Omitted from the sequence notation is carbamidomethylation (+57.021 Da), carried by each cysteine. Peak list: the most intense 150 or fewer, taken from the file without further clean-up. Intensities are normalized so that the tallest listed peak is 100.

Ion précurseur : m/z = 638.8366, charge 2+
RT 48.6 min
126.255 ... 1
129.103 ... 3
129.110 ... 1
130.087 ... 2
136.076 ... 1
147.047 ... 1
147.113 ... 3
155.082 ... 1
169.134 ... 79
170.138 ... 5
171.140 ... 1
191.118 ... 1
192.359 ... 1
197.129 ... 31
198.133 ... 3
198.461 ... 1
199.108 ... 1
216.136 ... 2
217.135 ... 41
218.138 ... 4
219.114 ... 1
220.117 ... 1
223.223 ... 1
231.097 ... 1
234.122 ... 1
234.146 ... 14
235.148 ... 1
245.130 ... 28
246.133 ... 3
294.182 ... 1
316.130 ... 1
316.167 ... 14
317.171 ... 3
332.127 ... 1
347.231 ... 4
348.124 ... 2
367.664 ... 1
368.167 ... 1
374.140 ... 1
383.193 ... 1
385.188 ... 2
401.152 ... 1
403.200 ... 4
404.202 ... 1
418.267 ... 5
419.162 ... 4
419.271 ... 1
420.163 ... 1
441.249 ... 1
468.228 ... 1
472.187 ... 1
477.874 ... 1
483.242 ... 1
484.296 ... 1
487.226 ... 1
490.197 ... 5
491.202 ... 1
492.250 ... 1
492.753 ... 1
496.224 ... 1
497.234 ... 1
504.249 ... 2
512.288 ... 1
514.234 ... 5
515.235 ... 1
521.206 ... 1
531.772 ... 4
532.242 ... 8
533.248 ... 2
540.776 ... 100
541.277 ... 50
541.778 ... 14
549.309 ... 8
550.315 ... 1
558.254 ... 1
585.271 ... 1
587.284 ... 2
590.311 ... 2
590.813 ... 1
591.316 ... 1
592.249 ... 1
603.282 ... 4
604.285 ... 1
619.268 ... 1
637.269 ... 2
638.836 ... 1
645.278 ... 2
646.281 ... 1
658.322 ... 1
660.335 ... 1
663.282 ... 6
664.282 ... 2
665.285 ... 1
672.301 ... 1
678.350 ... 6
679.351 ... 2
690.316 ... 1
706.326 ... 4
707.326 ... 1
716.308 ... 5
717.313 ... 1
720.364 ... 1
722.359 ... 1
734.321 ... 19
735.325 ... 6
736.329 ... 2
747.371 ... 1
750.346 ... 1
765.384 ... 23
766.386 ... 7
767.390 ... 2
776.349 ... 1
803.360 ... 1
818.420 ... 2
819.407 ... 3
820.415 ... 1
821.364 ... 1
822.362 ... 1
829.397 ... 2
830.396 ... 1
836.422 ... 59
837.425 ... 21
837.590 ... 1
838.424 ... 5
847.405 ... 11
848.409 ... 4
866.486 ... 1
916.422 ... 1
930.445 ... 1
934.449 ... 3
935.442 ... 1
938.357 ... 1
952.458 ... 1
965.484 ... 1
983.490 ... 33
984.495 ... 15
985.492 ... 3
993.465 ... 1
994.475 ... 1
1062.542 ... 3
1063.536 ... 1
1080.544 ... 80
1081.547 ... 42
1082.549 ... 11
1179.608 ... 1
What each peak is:
147.113  y1
234.146  y2
347.231  y3
418.267  y4
549.309  y5
678.350  y6
765.384  y7
383.193  y7²⁺
836.422  y8
983.490  y9
492.250  y9²⁺
1080.544  y10
540.776  y10²⁺
1179.608  y11
590.311  y11²⁺
197.129  b2
294.182  b3
441.249  b4
512.288  b5
930.445  b9
129.103  y1-H2O
130.087  y1-NH3
216.136  y2-H2O
660.335  y6-H2O
747.371  y7-H2O
965.484  y9-H2O
483.242  y9-H2O²⁺
1062.542  y10-H2O
531.772  y10-H2O²⁺
169.134  a2
484.296  a5
638.836  parent²⁺
191.118  int FA-CO
217.135  int PF-CO
219.114  int FA
245.130  int PF
316.167  int PFA
332.127  int EMA
348.124  int SEM
403.200  int PFAS
419.162  int ASEM
532.242  int PFASE
663.282  int PFASEM
170.138  a2+i
171.140  a2+2i
198.133  b2+i
218.138  int PF-CO+i
235.148  y2+i
246.133  int PF+i
317.171  int PFA+i
404.202  int PFAS+i
419.271  y4+i
420.163  int ASEM+i
492.753  y9²⁺+i
533.248  int PFASE+i
541.277  y10²⁺+i
541.778  y10²⁺+2i
550.315  y5+i
590.813  y11²⁺+i
591.316  y11²⁺+2i
664.282  int PFASEM+i
665.285  int PFASEM+2i
679.351  y6+i
766.386  y7+i
767.390  y7+2i
837.425  y8+i
838.424  y8+2i
984.495  y9+i
985.492  y9+2i
1063.536  y10-H2O+i
1081.547  y10+i
1082.549  y10+2i
Peptide call: PVPFASEMAISK 0.99
Elemental formula: C58H93N13O17S; Share of listed intensity explained: 87%; Bonds covered: 11 of 11; Source protein: Dual specificity protein phosphatase 6 (DUSP6, Q16828); Organism: Homo sapiens; Order not fixed by the main ion series: none

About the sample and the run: The sample was sourced from Homo sapiens. Protein digestion was performed with trypsin. The experiment used HCD for fragmentation.